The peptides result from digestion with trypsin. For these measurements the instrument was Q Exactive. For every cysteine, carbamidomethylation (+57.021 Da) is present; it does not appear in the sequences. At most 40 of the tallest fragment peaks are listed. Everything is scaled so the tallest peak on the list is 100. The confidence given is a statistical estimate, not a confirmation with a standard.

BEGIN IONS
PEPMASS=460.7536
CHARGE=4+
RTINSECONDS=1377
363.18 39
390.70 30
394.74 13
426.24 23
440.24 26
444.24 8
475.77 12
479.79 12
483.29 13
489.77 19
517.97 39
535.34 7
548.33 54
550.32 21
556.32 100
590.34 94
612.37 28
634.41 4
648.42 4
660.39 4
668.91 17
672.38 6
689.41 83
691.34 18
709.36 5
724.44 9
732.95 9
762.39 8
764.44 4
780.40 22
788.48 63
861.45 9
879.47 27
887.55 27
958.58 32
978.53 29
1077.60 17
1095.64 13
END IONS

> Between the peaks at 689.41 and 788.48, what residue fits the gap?
Delta = 99.07; match: valine (V) (residue mass 99.07).

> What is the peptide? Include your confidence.
(+42.01)-MDSQIKHAVVVKVMGR
How sure: 0.95
Alternatives: none

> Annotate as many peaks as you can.
363.18 = y3; 394.74 = y7²⁺; 444.24 = y4-H2O; 479.79 = y9²⁺; 517.97 = y14³⁺; 548.33 = y10²⁺; 556.32 = y15³⁺; 590.34 = y5; 612.37 = y11²⁺; 660.39 = y12-NH3²⁺; 668.91 = y12²⁺; 672.38 = y6-NH3; 689.41 = y6; 724.44 = y13-NH3²⁺; 732.95 = y13²⁺; 788.48 = y7; 887.55 = y8; 958.58 = y9; 1095.64 = y10

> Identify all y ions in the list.
y3, y5, y6, y7, y8, y9, y10, y11, y12, y13, y14 and y15.

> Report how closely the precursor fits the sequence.
That is an error of -0.3 ppm, since the calculated m/z is 460.7538.

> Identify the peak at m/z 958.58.
m/z 958.58 is identified as y9, representing the last 9 residues (AVVVKVMGR), charge 1+.

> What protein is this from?
Small ribosomal subunit protein eS28z/eS28y (RPS28A, Q9SR73), residues 1 to 16; it is shared, with other genes numbering 5.